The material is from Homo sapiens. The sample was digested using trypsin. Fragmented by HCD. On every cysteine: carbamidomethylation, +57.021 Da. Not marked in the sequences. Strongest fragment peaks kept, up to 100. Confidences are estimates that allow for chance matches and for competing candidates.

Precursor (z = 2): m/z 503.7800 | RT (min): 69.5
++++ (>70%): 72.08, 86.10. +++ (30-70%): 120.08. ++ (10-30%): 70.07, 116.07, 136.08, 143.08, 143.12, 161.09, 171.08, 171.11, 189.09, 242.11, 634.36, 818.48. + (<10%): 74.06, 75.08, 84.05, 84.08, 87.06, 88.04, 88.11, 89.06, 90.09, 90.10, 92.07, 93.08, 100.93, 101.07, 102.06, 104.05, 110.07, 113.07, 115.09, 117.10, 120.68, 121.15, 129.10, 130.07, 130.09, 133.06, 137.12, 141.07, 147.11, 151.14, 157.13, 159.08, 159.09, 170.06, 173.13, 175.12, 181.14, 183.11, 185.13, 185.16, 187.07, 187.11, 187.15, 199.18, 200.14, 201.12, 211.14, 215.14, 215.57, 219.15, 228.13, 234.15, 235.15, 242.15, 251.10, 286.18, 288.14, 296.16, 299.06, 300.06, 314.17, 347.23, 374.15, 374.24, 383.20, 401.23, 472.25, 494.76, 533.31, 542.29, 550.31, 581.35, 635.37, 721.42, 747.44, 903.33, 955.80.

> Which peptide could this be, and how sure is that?
STALTWLSK
How sure: 90%

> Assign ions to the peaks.
74.06 -> T immonium; 84.08 -> K-NH3 immonium; 86.10 -> L/I immonium; 129.10 -> y1-H2O; 130.09 -> y1-NH3; 147.11 -> y1; 159.09 -> W immonium; 161.09 -> a2; 171.08 -> b2-H2O; 189.09 -> b2; 234.15 -> y2; 242.11 -> b3-H2O; 286.18 -> internal TAL; 347.23 -> y3; 401.23 -> y7-NH3++; 472.25 -> internal ALTW; 533.31 -> y4; 634.36 -> y5; 747.44 -> y6; 818.48 -> y7

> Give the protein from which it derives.
Transcription termination factor 2 (TTF2, Q9UNY4), residues 625 to 633.

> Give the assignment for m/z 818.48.
For m/z 818.48, the assignment is y7: the last 7 residues (ALTWLSK), charge 1+.

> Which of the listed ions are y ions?
y1, y2, y3, y4, y5, y6 and y7.